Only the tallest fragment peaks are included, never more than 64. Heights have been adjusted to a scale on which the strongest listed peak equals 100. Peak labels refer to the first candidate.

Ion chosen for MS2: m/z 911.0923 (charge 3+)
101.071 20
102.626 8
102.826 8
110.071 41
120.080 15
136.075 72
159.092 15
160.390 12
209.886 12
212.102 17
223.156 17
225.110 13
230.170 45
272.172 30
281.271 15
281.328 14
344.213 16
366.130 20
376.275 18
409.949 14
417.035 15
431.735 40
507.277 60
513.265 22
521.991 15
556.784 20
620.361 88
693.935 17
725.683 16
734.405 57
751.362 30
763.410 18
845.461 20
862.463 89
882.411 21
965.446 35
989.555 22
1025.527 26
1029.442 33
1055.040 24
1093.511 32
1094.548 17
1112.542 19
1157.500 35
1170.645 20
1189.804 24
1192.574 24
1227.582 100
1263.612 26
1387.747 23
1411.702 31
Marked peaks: y2 +PR = 272.172; b1 +(tmt)-N = 344.213; b2 +Y = 507.277; b3 +I = 620.361; b4 +N = 734.405; b5 +Q = 862.463; b6 +Y = 1025.527; b8 +SD = 1227.582; b10 +IA = 1411.702; y8-CH4SO = 1029.442; y9-CH4SO = 1157.500; b7-H2O = 1094.548; int. YSD = 366.130; Imm-Q = 101.071; Imm-H = 110.071; Imm-Y = 136.075; tag ion = 230.170
Putative peptide: (tmt)-NYINQYSDIAVQMMM(ox)HM(ox)QPR (prob. 0.25) or (tmt)-NYINQYSDIAVQMM(ox)MHM(ox)QPR (prob. 0.20) or (tmt)-NYINQYSDIAVQM(ox)MMHM(ox)QPR (prob. 0.15) or (tmt)-NYINQYSDIAVQMM(ox)M(ox)HMQPR (prob. 0.15) or another sequence or form (prob. 0.25)
Same sequence; the site is what is uncertain.
Observed mass: 2730.255 Da

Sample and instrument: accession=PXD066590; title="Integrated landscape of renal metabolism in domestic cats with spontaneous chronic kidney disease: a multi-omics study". The analysed material came from Felis catus. Recorded for this sample: material: kidney medulla. Digestion of the proteins employed trypsin. The instrument used was Orbitrap Fusion Lumos.